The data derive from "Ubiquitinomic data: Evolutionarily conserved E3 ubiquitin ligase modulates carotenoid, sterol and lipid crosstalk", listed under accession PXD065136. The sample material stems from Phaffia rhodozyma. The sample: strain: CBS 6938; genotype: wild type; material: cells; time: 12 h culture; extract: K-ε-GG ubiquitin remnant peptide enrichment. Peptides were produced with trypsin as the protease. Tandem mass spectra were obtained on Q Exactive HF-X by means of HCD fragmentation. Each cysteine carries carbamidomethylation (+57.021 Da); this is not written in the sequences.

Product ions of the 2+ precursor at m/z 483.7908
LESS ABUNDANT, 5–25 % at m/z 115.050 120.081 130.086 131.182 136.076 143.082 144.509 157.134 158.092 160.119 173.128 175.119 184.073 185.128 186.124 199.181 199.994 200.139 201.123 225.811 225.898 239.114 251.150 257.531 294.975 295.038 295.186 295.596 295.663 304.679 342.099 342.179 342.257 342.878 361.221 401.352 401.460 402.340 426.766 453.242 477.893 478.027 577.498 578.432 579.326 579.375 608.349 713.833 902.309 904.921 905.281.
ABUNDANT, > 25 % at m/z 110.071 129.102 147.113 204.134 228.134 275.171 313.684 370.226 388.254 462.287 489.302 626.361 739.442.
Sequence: [Carbamyl]-ALIHTIAGK - 0.90
Theoretical neutral mass: 965.5658 Da | Precursor error: +1.3 ppm | Explained intensity: 57% | Precursor neutral mass: 965.567 Da | Stretches of unproven order: none
Assignments: 147.113 -> y1 | 204.134 -> y2 | 275.171 -> y3 | 388.254 -> y4 | 489.302 -> y5 | 626.361 -> y6 | 313.684 -> y6++ | 739.442 -> y7 | 370.226 -> y7++ | 426.766 -> y8++ | 115.050 -> b1 | 228.134 -> b2 | 579.326 -> b5 | 129.102 -> y1-H2O | 130.086 -> y1-NH3 | 186.124 -> y2-H2O | 608.349 -> y6-H2O | 304.679 -> y6-H2O++ | 361.221 -> y7-H2O++ | 200.139 -> a2 | 157.134 -> internal-IA-CO | 185.128 -> internal-IA | 239.114 -> internal-HT | 251.150 -> internal-IH | 110.071 -> H immonium